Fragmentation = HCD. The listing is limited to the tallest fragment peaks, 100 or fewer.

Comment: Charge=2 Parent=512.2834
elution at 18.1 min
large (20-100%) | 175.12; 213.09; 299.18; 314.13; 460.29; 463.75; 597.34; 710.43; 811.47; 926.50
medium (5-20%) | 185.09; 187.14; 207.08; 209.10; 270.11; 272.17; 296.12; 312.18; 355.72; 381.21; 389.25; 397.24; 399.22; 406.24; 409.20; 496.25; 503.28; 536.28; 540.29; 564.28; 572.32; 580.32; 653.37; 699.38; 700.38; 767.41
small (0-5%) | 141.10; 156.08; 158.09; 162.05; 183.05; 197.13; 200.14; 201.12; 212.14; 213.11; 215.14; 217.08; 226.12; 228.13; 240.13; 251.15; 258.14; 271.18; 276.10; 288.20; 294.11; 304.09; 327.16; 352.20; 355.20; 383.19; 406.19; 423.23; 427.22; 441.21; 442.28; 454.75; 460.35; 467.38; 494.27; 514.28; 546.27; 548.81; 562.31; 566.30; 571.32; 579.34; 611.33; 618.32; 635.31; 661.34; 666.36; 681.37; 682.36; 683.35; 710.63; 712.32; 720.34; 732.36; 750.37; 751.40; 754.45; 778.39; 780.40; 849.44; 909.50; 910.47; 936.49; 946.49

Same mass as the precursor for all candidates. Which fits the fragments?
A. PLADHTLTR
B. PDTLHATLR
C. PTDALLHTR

Answer: B

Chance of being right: 0.99
Fragment annotation: {"158.09": "y1-NH3+", "175.12": "y1+", "185.09": "a2+", "187.14": "internal-TL-CO", "197.13": "internal-TL-H2O", "209.10": "internal-HA", "213.09": "b2+", "215.14": "internal-TL", "217.08": "internal-DT", "251.15": "internal-LH", "271.18": "y2-NH3+", "288.20": "y2+", "296.12": "b3-H2O+", "299.18": "y5++", "314.13": "b3+", "352.20": "internal-TLH", "355.72": "y6++", "389.25": "y3+", "397.24": "y7-H2O++", "399.22": "a4+", "406.24": "y7++", "409.20": "b4-H2O+", "423.23": "internal-TLHA", "427.22": "b4+", "442.28": "y4-H2O+", "454.75": "y8-H2O++", "460.29": "y4+", "463.75": "y8++", "503.28": "precursor-H2O++", "536.28": "a5+", "546.27": "b5-H2O+", "564.28": "b5+", "580.32": "y5-NH3+", "597.34": "y5+", "635.31": "b6+", "710.43": "y6+", "811.47": "y7+", "849.44": "b8+", "926.50": "y8+"}